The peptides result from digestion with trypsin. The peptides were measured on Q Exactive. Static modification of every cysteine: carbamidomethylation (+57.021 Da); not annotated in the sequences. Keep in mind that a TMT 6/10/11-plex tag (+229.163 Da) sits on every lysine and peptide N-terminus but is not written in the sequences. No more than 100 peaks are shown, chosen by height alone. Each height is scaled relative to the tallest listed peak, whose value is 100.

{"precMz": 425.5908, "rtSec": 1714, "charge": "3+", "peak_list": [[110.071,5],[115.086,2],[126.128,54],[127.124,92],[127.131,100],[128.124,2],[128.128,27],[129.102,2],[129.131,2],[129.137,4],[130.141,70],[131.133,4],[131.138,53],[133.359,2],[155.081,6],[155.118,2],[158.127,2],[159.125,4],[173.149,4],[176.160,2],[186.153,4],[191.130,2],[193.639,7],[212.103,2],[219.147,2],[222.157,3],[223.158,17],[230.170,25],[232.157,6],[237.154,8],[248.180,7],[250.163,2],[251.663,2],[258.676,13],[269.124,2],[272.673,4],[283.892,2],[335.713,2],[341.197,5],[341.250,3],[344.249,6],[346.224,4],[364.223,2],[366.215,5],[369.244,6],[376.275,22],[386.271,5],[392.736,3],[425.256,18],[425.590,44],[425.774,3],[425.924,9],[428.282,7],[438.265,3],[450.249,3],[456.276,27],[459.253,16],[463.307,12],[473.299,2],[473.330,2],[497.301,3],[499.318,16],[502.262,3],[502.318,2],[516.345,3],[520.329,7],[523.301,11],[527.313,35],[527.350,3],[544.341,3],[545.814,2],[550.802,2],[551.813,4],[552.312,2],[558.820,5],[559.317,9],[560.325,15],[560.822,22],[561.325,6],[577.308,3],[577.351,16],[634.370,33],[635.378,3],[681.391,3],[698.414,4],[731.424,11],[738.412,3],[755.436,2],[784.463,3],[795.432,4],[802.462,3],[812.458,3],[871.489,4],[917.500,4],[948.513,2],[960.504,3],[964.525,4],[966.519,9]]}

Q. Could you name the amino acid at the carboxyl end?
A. Lysine, i.e. K.

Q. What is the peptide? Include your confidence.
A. RSAPGGGSK [0.99]

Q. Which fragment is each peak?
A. y_1+ at 376.28, y_2+ at 463.31, y_2++ at 232.16, y_3+ at 520.33, y_4+ at 577.35, y_5+ at 634.37, y_6+ at 731.42, y_6++ at 366.22, y_7+ at 802.46, b_1+ at 386.27, b_1++ at 193.64, b_2+ at 473.30, b_2++ at 237.15, b_3+ at 544.34, b_3++ at 272.67, b_5+ at 698.41, b_6+ at 755.44, b_7+ at 812.46, b_8++ at 450.25, y_3-H2O+ at 502.32, y_3-H2O++ at 251.66, y_4-NH3+ at 560.33, y_8-H2O+ at 871.49, b_2-NH3+ at 456.28, b_3-NH3+ at 527.31, b_5-NH3+ at 681.39, b_5-NH3++ at 341.20, b_6-NH3+ at 738.41, b_7-NH3+ at 795.43, a_3+ at 516.35, a_7+ at 784.46, p+++ at 425.59, int. PG at 155.08, int. PGG at 212.10, int. PGGG at 269.12, whole tag at 230.17, tag reporter at 126.13, tag reporter at 127.12, tag reporter at 127.13, tag reporter at 128.12, tag reporter at 128.13, tag reporter at 129.13, tag reporter at 129.14, tag reporter at 130.14, tag reporter at 131.13, tag reporter at 131.14, p+++ iso1 at 425.92, y_4-NH3+ iso1 at 561.33, y_5+ iso1 at 635.38

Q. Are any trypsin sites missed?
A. The missed-cleavage count is 1, with no cut after R1.

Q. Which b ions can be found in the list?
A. b1, b2, b3, b5, b6, b7 and b8.

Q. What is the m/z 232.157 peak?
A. m/z 232.157 = y_2++; the last 2 residues (SK), charge 2+.

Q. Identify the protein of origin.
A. Nucleophosmin (NPM1, P06748), residues 142 to 150.